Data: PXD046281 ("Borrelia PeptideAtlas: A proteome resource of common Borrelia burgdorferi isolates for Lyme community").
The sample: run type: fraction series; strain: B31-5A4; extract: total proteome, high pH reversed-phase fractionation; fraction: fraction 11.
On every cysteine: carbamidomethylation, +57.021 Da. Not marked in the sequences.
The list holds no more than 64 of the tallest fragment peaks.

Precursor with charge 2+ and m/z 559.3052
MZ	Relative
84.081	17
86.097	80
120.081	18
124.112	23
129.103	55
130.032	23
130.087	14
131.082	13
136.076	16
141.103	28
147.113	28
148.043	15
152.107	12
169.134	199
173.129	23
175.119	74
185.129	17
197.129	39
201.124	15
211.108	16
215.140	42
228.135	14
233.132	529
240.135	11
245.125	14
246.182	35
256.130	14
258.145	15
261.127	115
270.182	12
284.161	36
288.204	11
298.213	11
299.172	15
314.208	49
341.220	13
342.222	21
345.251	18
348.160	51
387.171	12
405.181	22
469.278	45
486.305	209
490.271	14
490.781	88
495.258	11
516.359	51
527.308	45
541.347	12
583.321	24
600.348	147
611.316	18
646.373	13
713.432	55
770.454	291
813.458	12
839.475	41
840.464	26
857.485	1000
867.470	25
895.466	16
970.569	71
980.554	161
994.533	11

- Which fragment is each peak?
  175.12 is y1 +R, 288.20 is y2 +L, 486.31 is y4 +PT, 600.35 is y5 +N, 713.43 is y6 +L, 770.45 is y7 +G, 857.49 is y8 +S, 970.57 is y9 +I, 261.13 is b2 +M[Oxidation]I, 348.16 is b3 +S, 405.18 is b4 +G, 469.28 is y4-17, 583.32 is y5-17, 839.48 is y8-18, 840.46 is y8-17, 197.13 is b2-64, 284.16 is b3-64, 387.17 is b4-18, 233.13 is a2, 527.31 is parent-64^2, 173.13 is internal IS-28, 201.12 is internal IS, 215.14 is internal TL, 228.14 is internal LN, 240.14 is internal ISG-18, 258.15 is internal ISG, 86.10 is Imm-L/I

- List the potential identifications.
  M[Oxidation]ISGLNPTLR [0.99]

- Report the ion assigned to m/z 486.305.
  You are looking at y4 at m/z 486.305, which corresponds to the last 4 residues (PTLR), charge 1+.

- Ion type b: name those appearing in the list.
  b2, b3 and b4.

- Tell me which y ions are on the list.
  y1, y2, y4, y5, y6, y7, y8 and y9.

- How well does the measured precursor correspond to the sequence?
  With a calculated m/z of 559.3053, the error comes to -0.3 ppm.